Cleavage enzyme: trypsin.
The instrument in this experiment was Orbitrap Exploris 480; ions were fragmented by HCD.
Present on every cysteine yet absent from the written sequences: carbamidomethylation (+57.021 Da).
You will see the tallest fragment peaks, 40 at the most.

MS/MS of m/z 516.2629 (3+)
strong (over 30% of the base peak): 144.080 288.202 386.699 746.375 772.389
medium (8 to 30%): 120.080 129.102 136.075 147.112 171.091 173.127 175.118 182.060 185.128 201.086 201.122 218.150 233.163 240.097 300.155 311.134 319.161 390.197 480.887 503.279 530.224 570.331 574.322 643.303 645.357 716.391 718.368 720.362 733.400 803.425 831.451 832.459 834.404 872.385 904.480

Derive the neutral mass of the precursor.
It comes to 1545.767 Da, via (m/z − 1.00728) × 3.

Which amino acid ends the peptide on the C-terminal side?
Lysine (K).

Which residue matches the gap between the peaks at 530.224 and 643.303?
A residue mass of 113.084, that of leucine or isoleucine (L/I), matches the observed gap of 113.079.

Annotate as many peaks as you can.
{"147.112": "y1 +K", "319.161": "y3 +GD", "390.197": "y4 +A", "503.279": "y5 +I", "574.322": "y6 +A", "645.357": "y7 +A", "716.391": "y8 +A", "803.425": "y9 +S", "904.480": "y10 +T", "530.224": "b5", "643.303": "b6 +I", "129.102": "y1-H2O", "240.097": "b2-H2O", "311.134": "b3-H2O"}

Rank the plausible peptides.
EQASNITSAAAIAGDK (0.99)

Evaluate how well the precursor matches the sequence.
The mass error is +2.2 ppm, as the calculated m/z is 516.2618.